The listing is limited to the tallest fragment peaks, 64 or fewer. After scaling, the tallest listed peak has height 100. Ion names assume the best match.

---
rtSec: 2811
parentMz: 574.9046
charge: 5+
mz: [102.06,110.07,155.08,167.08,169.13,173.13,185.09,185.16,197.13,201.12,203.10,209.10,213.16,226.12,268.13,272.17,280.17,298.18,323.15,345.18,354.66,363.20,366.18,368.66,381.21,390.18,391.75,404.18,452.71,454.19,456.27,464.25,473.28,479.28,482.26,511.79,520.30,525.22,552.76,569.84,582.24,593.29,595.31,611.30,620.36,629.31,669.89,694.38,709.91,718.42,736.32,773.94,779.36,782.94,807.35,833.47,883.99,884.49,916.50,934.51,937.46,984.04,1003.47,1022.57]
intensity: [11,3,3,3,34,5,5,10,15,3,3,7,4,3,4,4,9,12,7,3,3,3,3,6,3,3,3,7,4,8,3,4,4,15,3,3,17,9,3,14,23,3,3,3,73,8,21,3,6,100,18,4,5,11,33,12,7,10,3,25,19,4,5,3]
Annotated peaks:
imm E 102.06
imm H 110.07
int. GP 155.08
int. PV-CO 169.13
int. VT-CO 173.13
int. TT-H2O 185.09
int. PV 197.13
int. VT 201.12
int. TT 203.10
b2 209.10
int. AGP 226.12
y2 272.17
int. PVT-H2O 280.17
int. PVT 298.18
b3 323.15
b8 2+ 368.66
y6 2+ 391.75
b9 2+ 404.18
b10 2+ 452.71
b4 454.19
y7 2+ 456.27
y12 3+ 479.28
y8-NH3 2+ 511.79
y8 2+ 520.30
b5 525.22
b12 2+ 552.76
y9 2+ 569.84
b6 582.24
y10 2+ 620.36
int. PVTTTE 629.31
y11 2+ 669.89
y12-NH3 2+ 709.91
y12 2+ 718.42
b8 736.32
y13-H2O 2+ 773.94
a9 779.36
y13 2+ 782.94
b9 807.35
y14 2+ 833.47
y15 2+ 883.99
y15 2+ isotope 884.49
y16 2+ 934.51
y17 2+ 984.04
b11 1003.47
y8-NH3 1022.57
Matches: {"AHNMAGPGAPVTTTEPVTVQEILQRPR": "99%"}
Error: -0.1 ppm
Intensity explained: 88%
Backbone bonds with an ion: 20 of 26
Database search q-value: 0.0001
Source protein: Myosin-binding protein C, cardiac-type (MYBPC3, Q14896)
Residues: 946-972
Protein's organism: Homo sapiens
Observed mass: 2869.487 Da

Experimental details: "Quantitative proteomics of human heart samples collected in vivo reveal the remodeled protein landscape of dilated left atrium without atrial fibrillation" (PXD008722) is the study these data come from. Sample organism: Homo sapiens. Protein cleavage by trypsin. Mass spectrometer: Q Exactive. Fragmentation method: HCD.